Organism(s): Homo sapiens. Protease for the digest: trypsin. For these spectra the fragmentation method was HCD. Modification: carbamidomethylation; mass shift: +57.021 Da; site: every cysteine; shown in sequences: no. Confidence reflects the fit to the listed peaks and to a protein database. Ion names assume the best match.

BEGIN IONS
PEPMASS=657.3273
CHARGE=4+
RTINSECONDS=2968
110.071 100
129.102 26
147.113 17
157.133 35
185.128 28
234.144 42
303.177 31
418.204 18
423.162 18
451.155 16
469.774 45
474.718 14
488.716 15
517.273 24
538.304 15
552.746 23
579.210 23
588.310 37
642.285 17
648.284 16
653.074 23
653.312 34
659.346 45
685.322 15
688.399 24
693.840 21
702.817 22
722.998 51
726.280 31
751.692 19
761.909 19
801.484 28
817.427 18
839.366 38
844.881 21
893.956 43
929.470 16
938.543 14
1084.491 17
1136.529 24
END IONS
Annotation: 147.113 -> y1 +K, 234.144 -> y2 +S, 688.399 -> y6, 801.484 -> y7 +I, 938.543 -> y8 +H, 469.774 -> y8++, 538.304 -> y9++ +H, 761.909 -> y13++, 451.155 -> b4, 579.210 -> b5 +Q, 726.280 -> b6 +F, 839.366 -> b7 +L, 488.716 -> b8++ +H, 552.746 -> b9++ +Q, 702.817 -> b12++ +SNV, 844.881 -> b14++ +FH, 722.998 -> b18+++, 129.102 -> y1-H2O, 817.427 -> y14-NH3++, 423.162 -> a4, 653.074 -> p-NH3++++, 110.071 -> imm H
Proposed sequence: [Gln->pyro-Glu]-QSDHQFLHQSNVFHHINNILSK (very high)
Mods: cyclisation to pyroglutamate on the N-terminus
Elemental formula: C117H172N36O34
Theoretical neutral mass: 2625.2837 Da
Explained intensity: 58%
Bonds covered: 14 of 21
Protein match: E3 ubiquitin-protein ligase MYCBP2 (MYCBP2, O75592)
Taxon: Homo sapiens
Precursor neutral mass: 2625.280 Da
Residues the ladder does not order: Q1-H4, S10-V12